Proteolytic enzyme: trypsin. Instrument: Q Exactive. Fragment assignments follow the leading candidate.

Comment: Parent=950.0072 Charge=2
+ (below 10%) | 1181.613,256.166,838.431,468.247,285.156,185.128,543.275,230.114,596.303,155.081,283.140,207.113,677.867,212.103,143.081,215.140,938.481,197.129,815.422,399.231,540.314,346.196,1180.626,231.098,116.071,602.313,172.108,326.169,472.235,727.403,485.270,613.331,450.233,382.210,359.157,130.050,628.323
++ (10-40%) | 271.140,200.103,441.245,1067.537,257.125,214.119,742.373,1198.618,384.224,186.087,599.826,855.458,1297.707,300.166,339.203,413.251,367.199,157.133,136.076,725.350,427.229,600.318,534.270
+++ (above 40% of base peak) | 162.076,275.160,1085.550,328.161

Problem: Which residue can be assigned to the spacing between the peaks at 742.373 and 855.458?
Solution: Difference 113.085, in line with leucine or isoleucine (L/I) (residue mass 113.084).

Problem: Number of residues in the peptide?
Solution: Its length is 19 residues.

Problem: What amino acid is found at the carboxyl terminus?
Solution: It is glutamate (E).

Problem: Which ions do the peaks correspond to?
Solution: 143.081 internal AA, 157.133 internal AI-CO, 162.076 y1, 172.108 a2, 185.128 internal AI, 186.087 internal GGA, 197.129 internal IT-H2O, 200.103 b2, 212.103 internal TQ-H2O, 214.119 internal VGG, 215.140 internal IT, 230.114 internal TQ, 231.098 internal TE, 256.166 internal AAI, 257.125 internal GGAA, 271.140 b3, 275.160 y2, 285.156 internal VGGA, 346.196 y3, 359.157 internal TQE, 367.199 b4-NH3, 384.224 b4, 468.247 b5-NH3, 485.270 b5, 596.303 b6-NH3, 602.313 y7, 613.331 b6, 725.350 b7-NH3, 742.373 b7, 838.431 b8-NH3, 855.458 b8, 1067.537 b10-H2O, 1085.550 b10, 1180.626 b11-H2O, 1181.613 b11-NH3, 1297.707 b12

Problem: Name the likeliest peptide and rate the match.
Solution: QAAITQEITEIVGGAAALE(me), fairly high, 90%

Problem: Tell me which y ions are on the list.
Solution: y1, y2, y3 and y7.